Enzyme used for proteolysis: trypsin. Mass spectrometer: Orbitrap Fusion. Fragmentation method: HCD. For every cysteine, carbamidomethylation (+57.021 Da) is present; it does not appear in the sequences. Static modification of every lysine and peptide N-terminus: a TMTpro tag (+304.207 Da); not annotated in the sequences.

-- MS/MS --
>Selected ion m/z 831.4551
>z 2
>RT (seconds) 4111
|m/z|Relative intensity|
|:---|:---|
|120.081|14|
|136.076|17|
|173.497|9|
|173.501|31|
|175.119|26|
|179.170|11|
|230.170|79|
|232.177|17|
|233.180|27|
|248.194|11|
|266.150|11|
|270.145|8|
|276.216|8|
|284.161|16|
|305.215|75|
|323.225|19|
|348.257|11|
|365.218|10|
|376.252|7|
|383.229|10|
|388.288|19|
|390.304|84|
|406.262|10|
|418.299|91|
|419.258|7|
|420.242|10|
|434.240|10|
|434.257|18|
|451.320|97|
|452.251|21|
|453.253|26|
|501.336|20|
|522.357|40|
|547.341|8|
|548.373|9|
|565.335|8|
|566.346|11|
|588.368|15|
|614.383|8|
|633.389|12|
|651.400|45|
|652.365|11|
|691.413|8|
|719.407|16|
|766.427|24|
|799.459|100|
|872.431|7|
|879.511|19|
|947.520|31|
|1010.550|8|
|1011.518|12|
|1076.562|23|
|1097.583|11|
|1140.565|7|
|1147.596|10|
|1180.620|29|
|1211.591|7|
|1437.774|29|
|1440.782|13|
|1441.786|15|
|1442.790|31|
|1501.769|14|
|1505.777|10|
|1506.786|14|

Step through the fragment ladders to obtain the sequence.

Precursor m/z 831.4551, charge 2+, neutral mass 1660.896 Da.

In the y series, reading runs from the C-terminus and begins at water plus a proton (19.018):
y1 451.320: +432.302 = K(+304.21)
y2 522.357: +71.037 = A
y3 651.400: +129.043 = E
y4 766.427: +115.027 = D
y5 879.511: +113.084 = L/I
y6 1010.550: +131.039 = M
y7 1097.583: +87.033 = S
Beyond the last y ion, up to the whole peptide (MH+): 564.32 = a gap, perhaps L/I + M(+15.99), or P + Y, after taking off the terminal +304.21

b ions in order from the N-terminus, measured from a proton (1.007):
b1 418.299: +417.292 = L/I with the terminal +304.21
b2 565.335: +147.036 = M(+15.99)
b3 652.365: +87.030 = S
b(n) 1011.518: +359.153 = an open gap
b(n) 1140.565: +129.047 = E
b(n) 1211.591: +71.026 = A
MH+ less water exceeds the last b ion by 432.30, corresponding to K(+304.21)

Match: IM(+15.99)SMIDEAK, calculated mass 1660.903 Da. These steps cannot tell L from I.

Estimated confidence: 99%
Interpreted peaks: whole tag = 305.22, a1 = 390.30, b1 = 418.30, y1 = 451.32, b2-64 = 501.34, y2 = 522.36, b2 = 565.34, b3-64 = 588.37, y3-18 = 633.39, y3 = 651.40, b3 = 652.37, b4-64 = 719.41, y4 = 766.43, prec-64^2+ = 799.46, y5 = 879.51, b6-64 = 947.52, y6 = 1010.55, b6 = 1011.52, b7-64 = 1076.56, y7 = 1097.58, b7 = 1140.57, b8-64 = 1147.60, y8-64 = 1180.62, b8 = 1211.59